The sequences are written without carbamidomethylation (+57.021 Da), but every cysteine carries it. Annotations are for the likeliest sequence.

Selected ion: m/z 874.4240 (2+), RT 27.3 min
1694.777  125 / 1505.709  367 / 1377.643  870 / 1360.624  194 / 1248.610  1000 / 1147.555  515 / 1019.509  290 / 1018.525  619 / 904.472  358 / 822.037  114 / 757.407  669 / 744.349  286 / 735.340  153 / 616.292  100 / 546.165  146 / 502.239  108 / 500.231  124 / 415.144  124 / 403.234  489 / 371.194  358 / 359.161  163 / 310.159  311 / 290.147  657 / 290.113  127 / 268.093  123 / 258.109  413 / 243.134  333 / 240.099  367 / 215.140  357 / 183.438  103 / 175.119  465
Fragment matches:
| m/z | ion |
|---|---|
| 175.119 | y1 |
| 290.147 | y2 |
| 403.234 | y3 |
| 757.407 | y4 |
| 904.472 | y5 |
| 1018.525 | y6 |
| 1147.555 | y7 |
| 1248.610 | y8 |
| 1377.643 | y9 |
| 1505.709 | y10 |
| 243.134 | b2 |
| 371.194 | b3 |
| 500.231 | b4 |
| 616.292 | y8-NH3^2 |
| 1360.624 | y9-NH3 |
| 744.349 | y10-H2O^2 |
| 215.140 | a2 |
| 240.099 | EQ-H2O internal |
| 258.109 | EQ internal |
Suggested sequence: IEQETENFK[+226.0776]IDR
How sure: very likely, 90%
Molecular formula: C75H118N20O26S
Explained intensity: 82%
Bond coverage: 10 of 11
Order not fixed by the main ion series: I1-E2

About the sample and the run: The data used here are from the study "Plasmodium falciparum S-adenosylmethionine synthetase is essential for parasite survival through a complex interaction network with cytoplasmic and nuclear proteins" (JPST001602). Recorded for this sample: organism: Plasmodium falciparum; strain: NF54; extract: streptavidin pull-down of biotinylated proteins; method: nanoLC-MS/MS Orbitrap Exploris 480 DDA positive mode. Enzyme: trypsin. Spectra were acquired by HCD fragmentation.